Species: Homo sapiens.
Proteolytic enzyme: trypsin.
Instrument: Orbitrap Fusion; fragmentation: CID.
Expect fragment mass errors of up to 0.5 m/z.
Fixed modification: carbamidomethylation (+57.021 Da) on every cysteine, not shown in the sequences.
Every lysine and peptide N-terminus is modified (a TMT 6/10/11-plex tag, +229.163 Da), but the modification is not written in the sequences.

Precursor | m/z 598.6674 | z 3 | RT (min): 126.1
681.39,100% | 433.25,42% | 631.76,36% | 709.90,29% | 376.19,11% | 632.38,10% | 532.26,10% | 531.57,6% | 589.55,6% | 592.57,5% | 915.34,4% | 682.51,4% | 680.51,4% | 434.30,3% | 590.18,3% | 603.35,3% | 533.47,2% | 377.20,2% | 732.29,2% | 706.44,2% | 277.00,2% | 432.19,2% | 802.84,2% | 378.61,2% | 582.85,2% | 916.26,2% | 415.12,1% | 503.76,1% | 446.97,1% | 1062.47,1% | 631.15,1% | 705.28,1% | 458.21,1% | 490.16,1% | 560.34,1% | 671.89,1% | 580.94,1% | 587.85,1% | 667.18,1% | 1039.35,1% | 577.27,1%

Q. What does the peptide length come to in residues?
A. 12 amino acid residues.

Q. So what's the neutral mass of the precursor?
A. Mass (neutral) 1792.980 Da, computed as (m/z − 1.00728) × 3.

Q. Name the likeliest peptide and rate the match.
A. TVCDPLFEAVGK
Assignment confidence: 99%

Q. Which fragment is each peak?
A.
376.19  y1
433.25  y2
532.26  y3
603.35  y4
590.18  b3
915.34  b6
1062.47  b7
531.57  b7^2
631.76  b9^2
681.39  b10^2
709.90  b11^2
592.57  precursor-H2O^3
377.20  y1 M+1
434.30  y2 M+1
916.26  b6 M+1

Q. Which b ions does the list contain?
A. b3, b6, b7, b9, b10 and b11.

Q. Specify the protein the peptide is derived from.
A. Caveolin-1 (CAV1, Q03135), residues 154 to 165.